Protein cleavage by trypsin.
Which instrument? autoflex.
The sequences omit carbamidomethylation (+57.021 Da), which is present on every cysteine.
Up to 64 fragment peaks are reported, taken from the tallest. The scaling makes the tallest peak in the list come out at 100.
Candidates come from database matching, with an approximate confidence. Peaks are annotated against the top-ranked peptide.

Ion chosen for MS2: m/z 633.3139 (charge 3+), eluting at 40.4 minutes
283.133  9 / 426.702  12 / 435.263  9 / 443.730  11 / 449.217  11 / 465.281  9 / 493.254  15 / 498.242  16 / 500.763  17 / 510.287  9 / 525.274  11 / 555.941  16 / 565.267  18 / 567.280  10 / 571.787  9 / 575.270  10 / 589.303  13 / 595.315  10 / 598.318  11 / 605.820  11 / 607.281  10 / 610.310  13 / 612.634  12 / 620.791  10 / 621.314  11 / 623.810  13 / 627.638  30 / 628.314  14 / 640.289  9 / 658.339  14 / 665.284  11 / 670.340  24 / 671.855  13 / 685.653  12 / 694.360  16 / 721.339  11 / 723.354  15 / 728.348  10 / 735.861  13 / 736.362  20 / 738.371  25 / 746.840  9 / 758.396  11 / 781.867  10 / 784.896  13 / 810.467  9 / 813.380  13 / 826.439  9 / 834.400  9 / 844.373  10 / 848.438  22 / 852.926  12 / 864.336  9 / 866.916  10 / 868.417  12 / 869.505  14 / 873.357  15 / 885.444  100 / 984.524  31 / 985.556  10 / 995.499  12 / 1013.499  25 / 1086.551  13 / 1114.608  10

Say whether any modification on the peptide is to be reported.
No.

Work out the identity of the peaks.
{"610.31": "y(5)", "738.37": "y(6)", "885.44": "y(7)", "984.52": "y(8)", "735.86": "y(12)²⁺", "848.44": "y(14)²⁺", "565.27": "b(5)", "283.13": "b(5)²⁺", "813.38": "b(7)", "1013.50": "b(9)", "721.34": "y(6)-NH3", "868.42": "y(7)-NH3", "658.34": "y(11)-H2O²⁺", "995.50": "b(9)-H2O", "498.24": "b(9)-H2O²⁺", "571.79": "b(10)-H2O²⁺", "736.36": "b(13)-H2O²⁺", "627.64": "prec-NH3³⁺"}

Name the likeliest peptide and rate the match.
DSKPHFTTVFQNSVYK (confidence 99%)